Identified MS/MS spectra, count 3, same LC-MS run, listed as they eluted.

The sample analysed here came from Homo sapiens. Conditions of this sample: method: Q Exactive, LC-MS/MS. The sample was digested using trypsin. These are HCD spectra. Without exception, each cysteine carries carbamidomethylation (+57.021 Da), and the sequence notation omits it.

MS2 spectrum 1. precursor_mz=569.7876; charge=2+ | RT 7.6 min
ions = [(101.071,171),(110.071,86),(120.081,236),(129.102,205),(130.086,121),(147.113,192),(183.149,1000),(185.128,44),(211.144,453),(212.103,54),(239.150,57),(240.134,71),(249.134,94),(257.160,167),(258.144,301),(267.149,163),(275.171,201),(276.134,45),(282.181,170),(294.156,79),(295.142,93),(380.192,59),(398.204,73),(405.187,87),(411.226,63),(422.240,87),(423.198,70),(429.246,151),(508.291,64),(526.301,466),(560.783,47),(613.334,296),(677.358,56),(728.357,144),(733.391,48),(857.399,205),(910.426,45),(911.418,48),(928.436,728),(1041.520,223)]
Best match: PLAEDSPPGQK (good)
Molecular formula: C49H79N13O18
Explained intensity: 79%
Assignments:
Imm-Q	101.071
y1-H2O	129.102
y1-NH3	130.086
y1	147.113
a2	183.149
int. LA	185.128
b2	211.144
y2-H2O	257.160
y2-NH3	258.144
y2	275.171
b3	282.181
int. PPGQ	380.192
b4	411.226
y4	429.246
y5	526.301
precursor-H2O 2+	560.783
y6	613.334
y7	728.357
y8	857.399
y9-H2O	910.426
y9-NH3	911.418
y9	928.436
y10	1041.520

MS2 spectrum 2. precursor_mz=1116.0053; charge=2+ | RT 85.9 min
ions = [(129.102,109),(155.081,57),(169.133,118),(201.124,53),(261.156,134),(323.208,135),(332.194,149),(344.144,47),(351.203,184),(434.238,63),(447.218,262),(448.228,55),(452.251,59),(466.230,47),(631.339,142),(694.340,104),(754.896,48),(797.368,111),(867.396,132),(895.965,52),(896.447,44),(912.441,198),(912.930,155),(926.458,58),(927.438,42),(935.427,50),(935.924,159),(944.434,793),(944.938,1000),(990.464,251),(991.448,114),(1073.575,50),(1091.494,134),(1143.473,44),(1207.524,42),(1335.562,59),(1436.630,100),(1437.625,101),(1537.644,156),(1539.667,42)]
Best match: DLDPGPVTTEDTPM(ox)DAIDANK (firm)
Molecular formula: C92H147N23O39S
Explained intensity: 80%
Assignments:
y1-H2O	129.102
int. PG	155.081
a2	201.124
y2	261.156
y3	332.194
b3	344.144
int. PGPV	351.203
y4	447.218
int. PGPVT	452.251
y6	631.339
b7	694.340
y16 2+	867.396
b9	896.447
y18-CH4SO 2+	912.441
y9-CH4SO	926.458
y18-H2O 2+	935.427
y18-NH3 2+	935.924
y18 2+	944.434
y18 2+ M+1	944.938
y9	990.464
y10	1091.494
y12	1335.562
y13	1436.630
y13 M+1	1437.625
y14	1537.644

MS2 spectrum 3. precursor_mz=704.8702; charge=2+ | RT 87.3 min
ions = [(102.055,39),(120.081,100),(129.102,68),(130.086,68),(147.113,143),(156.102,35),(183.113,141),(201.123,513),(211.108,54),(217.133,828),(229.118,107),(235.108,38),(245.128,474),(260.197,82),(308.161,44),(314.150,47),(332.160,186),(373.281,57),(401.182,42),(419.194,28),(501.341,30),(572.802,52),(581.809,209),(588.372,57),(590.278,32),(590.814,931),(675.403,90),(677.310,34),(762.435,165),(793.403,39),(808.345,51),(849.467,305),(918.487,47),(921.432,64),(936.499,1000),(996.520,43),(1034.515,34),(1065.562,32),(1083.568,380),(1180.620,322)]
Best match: EVPFSSSSSQLLK (firm)
Molecular formula: C62H101N15O22
Explained intensity: 92%
Assignments:
a1	102.055
Imm-F	120.081
y1-H2O	129.102
y1-NH3	130.086
y1	147.113
a2	201.123
b2-H2O	211.108
int. PF-CO	217.133
b2	229.118
int. FS	235.108
int. PF	245.128
y2	260.197
b3-H2O	308.161
int. PFS-H2O	314.150
int. PFS	332.160
y3	373.281
int. PFSS	419.194
y4	501.341
y11-H2O 2+	581.809
y5	588.372
y11 2+	590.814
y6	675.403
y7	762.435
y8	849.467
y9-H2O	918.487
y9	936.499
y10-H2O	1065.562
y10	1083.568
y11	1180.620